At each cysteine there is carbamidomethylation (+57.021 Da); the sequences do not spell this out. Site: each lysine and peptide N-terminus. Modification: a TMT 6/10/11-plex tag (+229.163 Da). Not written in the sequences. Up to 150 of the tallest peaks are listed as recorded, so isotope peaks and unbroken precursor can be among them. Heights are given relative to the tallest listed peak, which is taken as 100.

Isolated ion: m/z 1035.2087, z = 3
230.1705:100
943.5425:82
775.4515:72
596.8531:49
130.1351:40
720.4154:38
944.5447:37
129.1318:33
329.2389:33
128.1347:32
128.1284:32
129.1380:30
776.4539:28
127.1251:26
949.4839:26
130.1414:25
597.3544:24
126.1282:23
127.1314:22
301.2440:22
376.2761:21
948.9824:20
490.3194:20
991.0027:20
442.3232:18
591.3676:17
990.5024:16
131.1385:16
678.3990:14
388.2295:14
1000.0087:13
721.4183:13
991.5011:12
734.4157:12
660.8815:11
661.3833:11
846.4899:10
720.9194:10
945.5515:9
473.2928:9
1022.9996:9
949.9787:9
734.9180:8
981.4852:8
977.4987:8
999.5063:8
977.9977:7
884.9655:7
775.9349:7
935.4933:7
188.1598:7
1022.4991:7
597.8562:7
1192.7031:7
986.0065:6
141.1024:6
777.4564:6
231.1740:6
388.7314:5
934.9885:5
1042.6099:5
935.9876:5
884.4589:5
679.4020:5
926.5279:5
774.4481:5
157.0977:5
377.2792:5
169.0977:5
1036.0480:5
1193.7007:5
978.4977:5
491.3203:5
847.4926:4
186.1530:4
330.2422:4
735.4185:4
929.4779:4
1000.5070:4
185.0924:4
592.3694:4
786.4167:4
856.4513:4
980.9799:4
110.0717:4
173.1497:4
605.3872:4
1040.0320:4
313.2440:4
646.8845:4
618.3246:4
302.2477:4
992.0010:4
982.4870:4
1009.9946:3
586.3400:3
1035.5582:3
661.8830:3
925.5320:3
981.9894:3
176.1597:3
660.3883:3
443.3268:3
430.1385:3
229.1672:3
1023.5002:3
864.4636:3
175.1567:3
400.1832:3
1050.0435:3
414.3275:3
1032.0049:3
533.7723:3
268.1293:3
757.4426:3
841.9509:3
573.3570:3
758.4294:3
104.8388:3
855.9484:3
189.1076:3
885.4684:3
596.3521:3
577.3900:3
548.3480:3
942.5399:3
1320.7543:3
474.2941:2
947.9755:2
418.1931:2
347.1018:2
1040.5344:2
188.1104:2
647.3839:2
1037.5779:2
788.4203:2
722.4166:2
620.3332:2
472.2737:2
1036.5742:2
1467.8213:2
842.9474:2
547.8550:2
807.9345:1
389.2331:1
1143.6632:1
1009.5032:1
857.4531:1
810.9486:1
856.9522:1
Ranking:
1) VIYDKDQFM[Oxidation]CGETVPAPSTNK: 99%
Elemental formula: C128[13C]12H222N29[15N]3O42S2; Precursor error: +2.2 ppm; Matched intensity: 76%; Backbone bonds with an ion: 17 of 20; Species: Mus musculus
Peak identities: 376.28 y1; 490.32 y2; 591.37 y3; 678.40 y4; 775.45 y5; 388.23 y5++; 846.49 y6; 943.54 y7; 472.27 y7++; 1042.61 y8; 1143.66 y9; 329.24 b1; 442.32 b2; 605.39 b3; 720.42 b4; 1192.70 b6; 596.85 b6++; 1320.75 b7; 660.88 b7++; 1467.82 b8; 734.42 b8++; 807.93 b9++; 980.98 b12++; 473.29 y2-NH3; 573.36 y3-H2O; 660.39 y4-H2O; 757.44 y5-H2O; 758.43 y5-NH3; 925.53 y7-H2O; 1022.50 b13-H2O++; 301.24 a1; 414.33 a2; 577.39 a3; 141.10 int. PA-CO; 157.10 int. PS-CO; 169.10 int. PA; 185.09 int. PS; 347.10 int. CGE; 400.18 int. PSTN; 230.17 intact tag; 126.13 tag reporter; 127.13 tag reporter; 127.13 tag reporter; 128.13 tag reporter; 128.13 tag reporter; 129.13 tag reporter; 129.14 tag reporter; 130.14 tag reporter; 130.14 tag reporter; 131.14 tag reporter; 231.17 intact tag 13C; 302.25 a1 13C; 330.24 b1 13C; 377.28 y1 13C; 388.73 y5++ 13C; 389.23 y5++ 13C2; 443.33 b2 13C; 474.29 y2-NH3 13C; 491.32 y2 13C; 592.37 y3 13C; 597.35 b6++ 13C; 597.86 b6++ 13C2; 661.38 b7++ 13C; 661.88 b7++ 13C2; 679.40 y4 13C; 721.42 b4 13C; 722.42 b4 13C2; 734.92 b8++ 13C; 735.42 b8++ 13C2; 776.45 y5 13C; 777.46 y5 13C2; 847.49 y6 13C; 944.54 y7 13C; 945.55 y7 13C2; 981.49 b12++ 13C; 981.99 b12++ 13C2; 982.49 b12++ 13C3; 1023.00 b13-H2O++ 13C; 1023.50 b13-H2O++ 13C2; 1193.70 b6 13C

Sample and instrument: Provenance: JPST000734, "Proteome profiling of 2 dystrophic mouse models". Sample organism: Mus musculus. Experimental condition: strain: C57BL/6 background; material: tibialis anterior muscle; health: mixed: healthy and Duchenne muscular dystrophy models; time: 16 weeks of age; multiplexed genotypes: wild type, mdx, mdx52 (3 mice each); fraction: IEF fraction 54. The digest was prepared with trypsin. Instrument used: Q Exactive. Fragmentation used: HCD.